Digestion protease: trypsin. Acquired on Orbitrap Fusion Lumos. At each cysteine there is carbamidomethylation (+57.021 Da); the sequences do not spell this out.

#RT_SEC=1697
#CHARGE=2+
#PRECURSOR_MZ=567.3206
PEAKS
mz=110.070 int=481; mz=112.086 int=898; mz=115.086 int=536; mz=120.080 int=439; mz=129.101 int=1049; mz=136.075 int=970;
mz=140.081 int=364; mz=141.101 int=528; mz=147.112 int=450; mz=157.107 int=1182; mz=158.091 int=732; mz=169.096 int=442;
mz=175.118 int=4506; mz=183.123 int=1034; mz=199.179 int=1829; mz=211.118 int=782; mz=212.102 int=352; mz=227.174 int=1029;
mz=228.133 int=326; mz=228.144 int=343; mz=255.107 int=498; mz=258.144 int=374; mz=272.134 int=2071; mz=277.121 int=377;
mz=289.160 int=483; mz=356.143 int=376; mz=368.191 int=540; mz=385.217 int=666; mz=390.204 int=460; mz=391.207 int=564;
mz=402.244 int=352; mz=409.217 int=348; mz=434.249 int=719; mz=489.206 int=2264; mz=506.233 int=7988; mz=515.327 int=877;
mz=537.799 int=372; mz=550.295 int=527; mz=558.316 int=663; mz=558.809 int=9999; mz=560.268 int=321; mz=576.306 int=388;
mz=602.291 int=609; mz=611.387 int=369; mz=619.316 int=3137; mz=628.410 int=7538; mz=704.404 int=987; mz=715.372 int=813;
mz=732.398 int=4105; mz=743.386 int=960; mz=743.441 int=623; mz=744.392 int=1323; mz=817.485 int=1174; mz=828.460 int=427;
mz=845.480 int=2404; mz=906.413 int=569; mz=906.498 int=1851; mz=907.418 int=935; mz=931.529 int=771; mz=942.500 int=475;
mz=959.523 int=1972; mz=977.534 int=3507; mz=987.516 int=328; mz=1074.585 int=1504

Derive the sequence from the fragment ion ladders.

Given a precursor m/z of 567.3206 and a charge of 2+, the neutral mass equals 1132.627 Da.

y ladder, read from the C-terminal end, beginning with water plus a proton (19.018):
y1 175.118: +156.100 = R
y2 289.160: +114.042 = N
y3 402.244: +113.084 = L/I
y4 515.327: +113.083 = L/I
y5 628.410: +113.083 = L/I
y6 743.441: +115.031 = D
y7 906.498: +163.057 = Y
y8 977.534: +71.036 = A
Gap between the last y ion and the whole peptide (MH+): 156.10 = R

Reading from the N-terminal end, the b series starts at a proton (1.007):
b2 228.144: +227.137 = a gap that fits A + R, or L/I + N, or Q + V (order open)
b3 391.207: +163.063 = Y
b4 506.233: +115.026 = D
b5 619.316: +113.083 = L/I
b6 732.398: +113.082 = L/I
b7 845.480: +113.082 = L/I
b8 959.523: +114.043 = N
MH+ - H2O - last b ion: 156.10 = R

The sequence assigned to this spectrum is RAYDILLNR, and its computed mass is 1132.635 Da. The mass differences alone cannot distinguish L from I.

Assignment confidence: high, 99%
Marked peaks: y1 (175.118); y2 (289.160); y3 (402.244); y4 (515.327); y5 (628.410); y6 (743.441); y7 (906.498); y8 (977.534); b2 (228.144); b3 (391.207); b4 (506.233); b5 (619.316); b6 (732.398); b7 (845.480); b8 (959.523); y1-H2O (157.107); y1-NH3 (158.091); y2-NH3 (272.134); y3-NH3 (385.217); y5-NH3 (611.387); b2-NH3 (211.118); b4-NH3 (489.206); b5-NH3 (602.291); b6-NH3 (715.372); b7-NH3 (828.460); b8-NH3 (942.500); a6 (704.404); a7 (817.485); a8 (931.529); prec-H2O++ (558.316); prec-NH3++ (558.809); internal IL-CO (199.179); internal IL (227.174); internal LN (228.133); immonium R-NH3 (112.086); immonium Y (136.075)